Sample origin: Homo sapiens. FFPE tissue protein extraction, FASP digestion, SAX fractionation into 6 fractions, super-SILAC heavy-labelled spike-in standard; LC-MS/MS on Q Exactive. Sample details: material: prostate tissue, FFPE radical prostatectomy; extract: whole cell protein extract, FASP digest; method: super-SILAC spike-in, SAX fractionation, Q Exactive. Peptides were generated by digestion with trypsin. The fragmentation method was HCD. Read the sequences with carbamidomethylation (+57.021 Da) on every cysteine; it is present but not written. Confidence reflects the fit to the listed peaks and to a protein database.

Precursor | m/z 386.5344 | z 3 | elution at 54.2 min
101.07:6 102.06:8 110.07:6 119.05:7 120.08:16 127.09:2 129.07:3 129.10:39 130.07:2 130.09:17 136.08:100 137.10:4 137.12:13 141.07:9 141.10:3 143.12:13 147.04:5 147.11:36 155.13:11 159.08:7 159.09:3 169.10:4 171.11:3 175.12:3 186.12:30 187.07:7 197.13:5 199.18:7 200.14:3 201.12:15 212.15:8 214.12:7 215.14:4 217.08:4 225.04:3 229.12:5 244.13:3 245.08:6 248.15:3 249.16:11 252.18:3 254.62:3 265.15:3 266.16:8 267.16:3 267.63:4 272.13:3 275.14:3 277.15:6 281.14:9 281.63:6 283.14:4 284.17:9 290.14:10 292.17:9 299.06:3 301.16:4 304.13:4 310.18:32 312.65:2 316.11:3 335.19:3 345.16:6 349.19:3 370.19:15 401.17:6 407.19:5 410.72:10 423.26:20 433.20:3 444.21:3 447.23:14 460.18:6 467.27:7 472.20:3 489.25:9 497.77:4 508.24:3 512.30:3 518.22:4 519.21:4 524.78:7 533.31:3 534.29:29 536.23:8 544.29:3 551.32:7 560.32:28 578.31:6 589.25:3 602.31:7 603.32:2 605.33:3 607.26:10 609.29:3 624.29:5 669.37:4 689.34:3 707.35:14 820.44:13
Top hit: YKDEAQLYK
Reliability: confident
Chemical formula: C53H80N12O17
Calculated monoisotopic mass: 1156.5764 Da
Precursor error: +4.3 ppm
Cleavages seen: 8 of 8
Organism: Homo sapiens
Marked peaks: imm. Q = 101.07; imm. E = 102.06; y1-H2O = 129.10; y1-NH3 = 130.09; imm. Y = 136.08; y1 = 147.11; b2-NH3 = 275.14; b2 = 292.17; y2 = 310.18; internal-DEA = 316.11; b3 = 407.19; y3 = 423.26; internal-KDEA = 444.21; y8-NH3++ = 489.25; y8++ = 497.77; a4 = 508.24; b4-H2O = 518.22; b4-NH3 = 519.21; y4-NH3 = 534.29; b4 = 536.23; y4 = 551.32; y5-NH3 = 605.33